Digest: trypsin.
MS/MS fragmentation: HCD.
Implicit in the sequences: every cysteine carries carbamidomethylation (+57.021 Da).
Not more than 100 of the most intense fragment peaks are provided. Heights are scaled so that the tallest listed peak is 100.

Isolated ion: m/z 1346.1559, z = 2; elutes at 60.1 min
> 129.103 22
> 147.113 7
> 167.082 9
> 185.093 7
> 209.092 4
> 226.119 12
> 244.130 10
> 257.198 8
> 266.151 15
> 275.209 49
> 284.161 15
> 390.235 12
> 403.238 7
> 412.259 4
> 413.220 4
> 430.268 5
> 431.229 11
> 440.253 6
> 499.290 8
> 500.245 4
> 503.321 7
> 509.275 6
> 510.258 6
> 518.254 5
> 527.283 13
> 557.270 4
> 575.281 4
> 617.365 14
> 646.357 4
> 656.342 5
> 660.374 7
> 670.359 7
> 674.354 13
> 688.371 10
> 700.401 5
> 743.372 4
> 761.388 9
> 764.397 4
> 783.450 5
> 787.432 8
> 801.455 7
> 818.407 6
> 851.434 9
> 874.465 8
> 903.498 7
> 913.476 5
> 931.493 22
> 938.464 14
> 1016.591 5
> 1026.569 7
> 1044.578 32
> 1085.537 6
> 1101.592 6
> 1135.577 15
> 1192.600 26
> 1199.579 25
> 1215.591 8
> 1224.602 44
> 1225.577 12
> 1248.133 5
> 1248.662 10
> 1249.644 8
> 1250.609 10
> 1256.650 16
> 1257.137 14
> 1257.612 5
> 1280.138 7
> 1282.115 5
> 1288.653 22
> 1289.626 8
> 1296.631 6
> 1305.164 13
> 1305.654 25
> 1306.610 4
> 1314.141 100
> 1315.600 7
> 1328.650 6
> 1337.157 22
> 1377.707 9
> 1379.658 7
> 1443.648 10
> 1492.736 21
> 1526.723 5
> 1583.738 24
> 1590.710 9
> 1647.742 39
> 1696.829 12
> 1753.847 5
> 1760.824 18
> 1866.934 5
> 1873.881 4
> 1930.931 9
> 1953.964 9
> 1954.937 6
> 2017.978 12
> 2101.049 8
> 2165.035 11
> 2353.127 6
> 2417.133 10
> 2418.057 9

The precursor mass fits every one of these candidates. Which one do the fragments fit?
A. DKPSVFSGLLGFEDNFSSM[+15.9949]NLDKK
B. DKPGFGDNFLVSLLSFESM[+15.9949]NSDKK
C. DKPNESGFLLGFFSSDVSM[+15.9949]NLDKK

A; DKPSVFSGLLGFEDNFSSM[+15.9949]NLDKK. Number of matched b and y ions: 32 for A, 9 for B and 12 for C.

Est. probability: 99%
What each peak is: {"275.209": "y2+", "1224.602": "y22++", "1647.742": "y14+", "1044.578": "b10+", "1192.600": "y22-CH4SO++", "1199.579": "y10+", "1583.738": "y14-CH4SO+", "1288.653": "y23++", "129.103": "y1-H2O+", "1337.157": "precursor-H2O++", "931.493": "b9+", "1492.736": "b14+", "1760.824": "y15+", "1256.650": "y23-CH4SO++", "1135.577": "y10-CH4SO+", "284.161": "int(PSV)", "266.151": "int(PSV-H2O)", "617.365": "y5+", "938.464": "y8+", "674.354": "b6+", "527.283": "b5+", "1696.829": "y15-CH4SO+", "390.235": "y3+", "2017.978": "y18+", "226.119": "b2-H2O+", "2165.035": "y19+", "431.229": "int(PSVF)", "1248.662": "b12+", "1443.648": "y12+", "1250.609": "y11-CH4SO+", "2417.133": "b22+", "244.130": "b2+", "167.082": "int(PS-H2O)", "1377.707": "b13+", "761.388": "b7+", "1590.710": "y13+", "851.434": "y7+", "1953.964": "y18-CH4SO+", "1930.931": "y17+", "874.465": "y8-CH4SO+", "1215.591": "y22-H2O++", "787.432": "y7-CH4SO+", "257.198": "y2-H2O+", "499.290": "a5+", "1379.658": "y12-CH4SO+", "503.321": "y4+", "1026.569": "b10-H2O+", "903.498": "a9+", "147.113": "y1+", "185.093": "int(PS)", "1280.138": "y23-NH3++", "1101.592": "b11+", "1085.537": "y9+", "510.258": "b5-NH3+", "509.275": "b5-H2O+", "818.407": "b8+", "1866.934": "y17-CH4SO+", "656.342": "b6-H2O+", "1526.723": "y13-CH4SO+", "913.476": "b9-H2O+", "1753.847": "b16+", "700.401": "y6-CH4SO+", "764.397": "y6+", "743.372": "b7-H2O+", "575.281": "int(PSVFSG)", "412.259": "int(KPSV)", "646.357": "a6+"}